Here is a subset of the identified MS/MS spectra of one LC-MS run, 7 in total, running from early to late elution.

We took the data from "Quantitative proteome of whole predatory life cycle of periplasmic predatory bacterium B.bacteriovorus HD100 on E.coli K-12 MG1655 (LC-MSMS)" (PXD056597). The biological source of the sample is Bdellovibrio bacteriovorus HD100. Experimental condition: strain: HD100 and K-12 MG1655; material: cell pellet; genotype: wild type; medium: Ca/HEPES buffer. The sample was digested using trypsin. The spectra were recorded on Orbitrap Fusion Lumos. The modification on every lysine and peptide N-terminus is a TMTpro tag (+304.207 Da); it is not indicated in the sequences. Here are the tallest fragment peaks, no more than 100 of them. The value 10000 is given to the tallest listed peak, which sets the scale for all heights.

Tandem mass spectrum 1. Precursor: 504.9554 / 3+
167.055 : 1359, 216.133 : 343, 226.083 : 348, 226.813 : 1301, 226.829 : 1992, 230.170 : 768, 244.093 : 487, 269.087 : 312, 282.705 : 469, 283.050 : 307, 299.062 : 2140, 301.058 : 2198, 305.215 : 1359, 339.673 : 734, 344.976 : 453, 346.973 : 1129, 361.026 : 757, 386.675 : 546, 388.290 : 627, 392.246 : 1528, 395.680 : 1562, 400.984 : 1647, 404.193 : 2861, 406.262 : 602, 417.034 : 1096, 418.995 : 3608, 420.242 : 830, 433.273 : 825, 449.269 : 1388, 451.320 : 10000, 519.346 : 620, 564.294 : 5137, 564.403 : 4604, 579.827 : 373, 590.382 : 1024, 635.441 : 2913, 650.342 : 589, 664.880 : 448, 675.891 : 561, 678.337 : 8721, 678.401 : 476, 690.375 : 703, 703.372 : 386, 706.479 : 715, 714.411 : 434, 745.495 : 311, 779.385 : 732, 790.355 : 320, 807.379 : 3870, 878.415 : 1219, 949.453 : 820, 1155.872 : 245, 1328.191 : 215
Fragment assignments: y_1 +K 451.32, y_2 +L 564.40, y_2^2 282.71, y_3 +A 635.44, y_4 +A 706.48, b_1 +S 392.25, b_2 +G 449.27, b_3 +D 564.29, b_4 +N 678.34, b_5 +E 807.38, b_6 +A 878.42, b_7 +A 949.45, b_5-17 790.36, a_4 650.34, a_5 779.39, internal NE-18 226.08, internal NE 244.09, tag ion 305.22
Suggested sequence: SGDNEAALK, probability 99%
From protein: Uncharacterized protein (Bd0401, Q6MQQ9)

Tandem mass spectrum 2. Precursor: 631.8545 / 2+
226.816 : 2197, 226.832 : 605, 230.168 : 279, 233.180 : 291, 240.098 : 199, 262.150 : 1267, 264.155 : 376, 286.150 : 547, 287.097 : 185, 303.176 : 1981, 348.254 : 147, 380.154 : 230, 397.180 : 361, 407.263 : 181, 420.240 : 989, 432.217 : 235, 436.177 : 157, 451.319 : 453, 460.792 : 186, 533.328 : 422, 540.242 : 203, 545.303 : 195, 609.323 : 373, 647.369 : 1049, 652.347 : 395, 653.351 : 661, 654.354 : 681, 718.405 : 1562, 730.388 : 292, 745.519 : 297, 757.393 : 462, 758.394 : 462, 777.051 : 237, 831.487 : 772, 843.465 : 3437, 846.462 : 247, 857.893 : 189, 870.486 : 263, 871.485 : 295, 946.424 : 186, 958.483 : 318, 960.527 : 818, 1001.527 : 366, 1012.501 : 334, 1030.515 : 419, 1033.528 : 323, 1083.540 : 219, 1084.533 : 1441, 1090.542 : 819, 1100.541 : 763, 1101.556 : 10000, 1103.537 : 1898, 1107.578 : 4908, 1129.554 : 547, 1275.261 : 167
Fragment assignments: y_2 +QR 303.18, y_3 +E 432.22, y_4 +I 545.30, y_6 +NA 730.39, y_7 +L 843.47, b_1 +D 420.24, b_2 +L 533.33, b_3 +N 647.37, b_4 +A 718.41, b_5 +I 831.49, b_6 +E 960.53, y_2-17 286.15
Suggested sequence: DLNAIEQR, probability 99%
From protein: DNA mismatch repair protein MutS (mutS, Q6MLQ3)

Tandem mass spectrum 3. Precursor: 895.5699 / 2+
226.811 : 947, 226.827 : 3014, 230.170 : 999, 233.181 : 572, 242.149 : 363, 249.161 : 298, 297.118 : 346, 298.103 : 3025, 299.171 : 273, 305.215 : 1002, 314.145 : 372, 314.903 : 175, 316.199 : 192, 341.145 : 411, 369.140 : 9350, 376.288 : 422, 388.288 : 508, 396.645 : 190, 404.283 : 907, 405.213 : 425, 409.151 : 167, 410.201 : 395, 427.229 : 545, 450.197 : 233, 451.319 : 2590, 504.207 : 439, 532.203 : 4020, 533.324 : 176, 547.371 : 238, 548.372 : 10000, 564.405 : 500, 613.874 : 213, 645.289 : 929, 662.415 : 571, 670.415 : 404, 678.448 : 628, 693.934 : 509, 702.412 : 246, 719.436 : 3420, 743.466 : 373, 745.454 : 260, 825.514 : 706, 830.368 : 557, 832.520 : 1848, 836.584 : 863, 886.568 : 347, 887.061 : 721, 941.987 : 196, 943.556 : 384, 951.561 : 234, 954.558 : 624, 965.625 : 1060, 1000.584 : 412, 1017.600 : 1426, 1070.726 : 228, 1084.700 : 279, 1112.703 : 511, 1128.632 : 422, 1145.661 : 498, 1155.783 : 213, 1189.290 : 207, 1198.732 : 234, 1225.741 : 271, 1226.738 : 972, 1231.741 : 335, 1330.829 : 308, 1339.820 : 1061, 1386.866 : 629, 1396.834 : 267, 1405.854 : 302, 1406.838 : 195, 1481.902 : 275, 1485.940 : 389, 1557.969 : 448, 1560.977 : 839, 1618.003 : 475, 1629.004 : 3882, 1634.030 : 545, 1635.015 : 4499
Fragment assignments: y_1 +K 451.32, y_2 +L 564.41, y_3 +N 678.45, y_4 +F 825.51, y_5 +E 954.56, y_6 +K 1386.87, y_6^2 693.93, b_1 +V 404.28, b_2 +K 836.58, b_3 +E 965.63, b_4 +F 1112.70, b_5 +N 1226.74, b_5^2 613.87, b_6 +L 1339.82, b_6^2 670.42, a_1 376.29, a_4 1084.70, p-18^2 886.57, p-17^2 887.06, tag ion 305.22
Suggested sequence: VKEFNLK, probability 99%
From protein: Isocitrate dehydrogenase [NADP] (icdA, Q6MH39)

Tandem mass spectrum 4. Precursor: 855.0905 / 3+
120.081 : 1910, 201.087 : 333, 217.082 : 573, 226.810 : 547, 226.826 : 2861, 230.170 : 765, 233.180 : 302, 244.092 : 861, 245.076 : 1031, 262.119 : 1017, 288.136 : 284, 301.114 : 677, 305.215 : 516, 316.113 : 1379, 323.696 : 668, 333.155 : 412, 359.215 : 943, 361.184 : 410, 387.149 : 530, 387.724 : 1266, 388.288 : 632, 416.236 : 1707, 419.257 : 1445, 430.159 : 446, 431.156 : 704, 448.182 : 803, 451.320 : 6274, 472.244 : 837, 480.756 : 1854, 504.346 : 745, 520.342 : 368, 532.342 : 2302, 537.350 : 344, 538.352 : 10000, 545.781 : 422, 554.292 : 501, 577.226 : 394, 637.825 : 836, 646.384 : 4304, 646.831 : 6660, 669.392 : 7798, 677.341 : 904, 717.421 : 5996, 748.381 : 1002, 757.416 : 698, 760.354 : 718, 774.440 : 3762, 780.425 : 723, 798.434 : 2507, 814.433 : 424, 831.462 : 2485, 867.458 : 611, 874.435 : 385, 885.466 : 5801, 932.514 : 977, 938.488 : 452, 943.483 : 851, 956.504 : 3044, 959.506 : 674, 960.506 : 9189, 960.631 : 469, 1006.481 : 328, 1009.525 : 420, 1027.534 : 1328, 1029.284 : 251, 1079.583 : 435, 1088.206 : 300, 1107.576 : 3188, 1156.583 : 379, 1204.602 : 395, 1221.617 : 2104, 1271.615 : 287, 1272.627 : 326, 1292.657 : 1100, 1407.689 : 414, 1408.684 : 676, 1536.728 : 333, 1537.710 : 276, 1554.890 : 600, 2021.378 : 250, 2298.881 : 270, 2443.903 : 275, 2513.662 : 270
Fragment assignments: y_1 +K 451.32, y_2 +S 538.35, y_3 +M 669.39, y_4 +E 798.43, y_5 +S 885.47, y_6 +A 956.50, y_7 +A 1027.53, y_8 +E 1156.58, y_9 +D 1271.62, b_1 +N 419.26, b_2 +I 532.34, b_3 +N 646.38, b_4 +A 717.42, b_5 +G 774.44, b_6 +G 831.46, b_7 +E 960.51, b_8 +F 1107.58, b_9 +N 1221.62, b_10 +A 1292.66, b_11 +D 1407.69, b_12 +E 1536.73, y_2-18 520.34, y_4-18 780.43, y_5-18 867.46, y_6-18 938.49, y_7-18 1009.53, b_5-17 757.42, b_6-17 814.43, b_7-17 943.48, b_9-17 1204.60, a_2 504.35, a_7 932.51, a_8 1079.58, internal EA 201.09, internal SE 217.08, internal GGE 244.09, internal DE 245.08, internal FN 262.12, internal NAD 301.11, internal ADE 316.11, internal FNA 333.16, internal ADEA 387.15, internal NADE 430.16, internal GEFN 448.18, imm(F) 120.08, tag ion 305.22, y_9+i 1272.63, b_11+i 1408.68
Suggested sequence: NINAGGEFNADEAASEMSK, probability 99%
From protein: Uncharacterized protein (Bd2132, Q6ML85)

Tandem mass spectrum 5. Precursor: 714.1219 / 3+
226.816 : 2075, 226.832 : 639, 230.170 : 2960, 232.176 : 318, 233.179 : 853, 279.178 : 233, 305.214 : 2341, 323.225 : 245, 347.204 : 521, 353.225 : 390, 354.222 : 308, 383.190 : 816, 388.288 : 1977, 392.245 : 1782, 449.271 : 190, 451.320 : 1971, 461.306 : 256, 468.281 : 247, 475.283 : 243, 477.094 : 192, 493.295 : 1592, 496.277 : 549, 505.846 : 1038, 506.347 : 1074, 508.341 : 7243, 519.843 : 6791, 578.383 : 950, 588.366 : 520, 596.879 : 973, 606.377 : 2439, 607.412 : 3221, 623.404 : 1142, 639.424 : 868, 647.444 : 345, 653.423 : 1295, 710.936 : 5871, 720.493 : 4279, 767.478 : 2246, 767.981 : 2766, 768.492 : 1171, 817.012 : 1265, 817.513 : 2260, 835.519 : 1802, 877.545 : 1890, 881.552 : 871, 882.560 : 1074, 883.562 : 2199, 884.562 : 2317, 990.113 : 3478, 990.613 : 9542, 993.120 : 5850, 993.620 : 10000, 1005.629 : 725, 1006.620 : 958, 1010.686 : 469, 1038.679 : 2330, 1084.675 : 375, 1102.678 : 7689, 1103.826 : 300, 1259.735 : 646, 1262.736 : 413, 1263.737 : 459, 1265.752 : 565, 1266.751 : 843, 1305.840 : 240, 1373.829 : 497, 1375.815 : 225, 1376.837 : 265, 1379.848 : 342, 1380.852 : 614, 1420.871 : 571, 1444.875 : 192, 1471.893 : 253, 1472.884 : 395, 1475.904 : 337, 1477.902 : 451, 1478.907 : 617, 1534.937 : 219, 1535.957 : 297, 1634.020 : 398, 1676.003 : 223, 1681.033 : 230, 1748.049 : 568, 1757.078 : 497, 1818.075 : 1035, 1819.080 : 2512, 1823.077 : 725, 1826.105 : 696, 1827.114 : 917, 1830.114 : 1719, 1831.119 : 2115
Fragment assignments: y_1 +K 451.32, y_2 +G 508.34, y_3 +V 607.41, y_4 +L 720.49, y_5 +D 835.52, y_7 +GL 1005.63, y_8 +P 1102.68, b_1 +S 392.25, b_2 +T 493.30, b_3 +L 606.38, b_4 +K 1038.68, b_4^2 519.84, b_6^2 +PG 596.88, b_7 +L 1305.84, b_7^2 653.42, b_8 +D 1420.87, b_8^2 710.94, b_9^2 +L 767.48, b_10^2 +V 817.01, y_5-18 817.51, y_8-18 1084.68, b_2-18 475.28, b_3-18 588.37, a_3 578.38, a_4 1010.69, internal PGLD 383.19, internal PGLDL 496.28, internal TLK 647.44, tag ion 305.21, b_9^2+i 767.98
Suggested sequence: STLKPGLDLVGK, probability 99%
From protein: Alkyl hydroperoxide reductase C (ahpC, Q6MK92)

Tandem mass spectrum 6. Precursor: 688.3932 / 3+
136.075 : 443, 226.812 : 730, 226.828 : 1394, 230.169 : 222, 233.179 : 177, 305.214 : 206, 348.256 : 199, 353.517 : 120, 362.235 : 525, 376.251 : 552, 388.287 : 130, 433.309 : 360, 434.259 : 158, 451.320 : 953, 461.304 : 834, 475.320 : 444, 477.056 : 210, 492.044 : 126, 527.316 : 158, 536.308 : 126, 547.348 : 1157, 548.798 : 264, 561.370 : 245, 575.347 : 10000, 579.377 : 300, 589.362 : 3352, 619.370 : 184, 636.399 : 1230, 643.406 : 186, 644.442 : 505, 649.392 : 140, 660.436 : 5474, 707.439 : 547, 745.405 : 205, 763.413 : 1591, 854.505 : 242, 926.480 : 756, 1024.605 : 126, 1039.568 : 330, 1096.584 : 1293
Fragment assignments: y_1 +K 451.32, y_2 +Q 579.38, y_3 +G 636.40, y_4 +A 707.44, y_5 +F 854.51, y_7 +GI 1024.61, b_1 +E 434.26, b_2 +L 547.35, b_4 +TD 763.41, b_5 +Y 926.48, b_6 +L 1039.57, b_7 +G 1096.58, y_1-18 433.31, y_2-18 561.37, y_3-17 619.37, b_4-18 745.41, imm(Y) 136.08, tag ion 305.21
Suggested sequence: ELTDYLGIFAGQK, probability 99%
From protein: YdiY protein (ydiY, Q6MRC5)

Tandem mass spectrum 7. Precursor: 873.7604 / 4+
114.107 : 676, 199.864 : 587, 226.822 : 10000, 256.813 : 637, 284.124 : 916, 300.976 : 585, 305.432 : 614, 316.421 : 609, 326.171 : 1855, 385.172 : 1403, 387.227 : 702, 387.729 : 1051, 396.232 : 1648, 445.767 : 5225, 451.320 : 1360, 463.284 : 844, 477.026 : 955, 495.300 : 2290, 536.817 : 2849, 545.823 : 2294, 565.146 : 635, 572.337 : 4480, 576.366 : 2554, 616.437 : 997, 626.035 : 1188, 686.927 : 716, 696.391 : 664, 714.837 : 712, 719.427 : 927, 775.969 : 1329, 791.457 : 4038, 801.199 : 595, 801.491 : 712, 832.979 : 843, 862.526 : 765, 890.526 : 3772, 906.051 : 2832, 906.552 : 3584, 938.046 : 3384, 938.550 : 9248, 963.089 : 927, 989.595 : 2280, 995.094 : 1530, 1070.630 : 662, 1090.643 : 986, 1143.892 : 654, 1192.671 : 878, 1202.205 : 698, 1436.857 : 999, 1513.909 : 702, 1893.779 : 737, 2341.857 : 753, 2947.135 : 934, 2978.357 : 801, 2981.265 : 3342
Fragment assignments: y_1 +K 451.32, y_9^2 832.98, y_11^2 +PI 938.05, b_2 +SA 463.28, b_3 +I 576.37, b_5 +SQ 791.46, b_6 +V 890.53, b_7 +V 989.60, b_8 +T 1090.64, y_11-64^2 906.05, a_6 862.53, internal PID 326.17, y_11-64^2+i 906.55
Suggested sequence: SAISQVVTAETLLPIDLGM[Oxidation]TTFKK, probability 90%
From protein: ATP synthase gamma chain (atpG, Q6MGM6)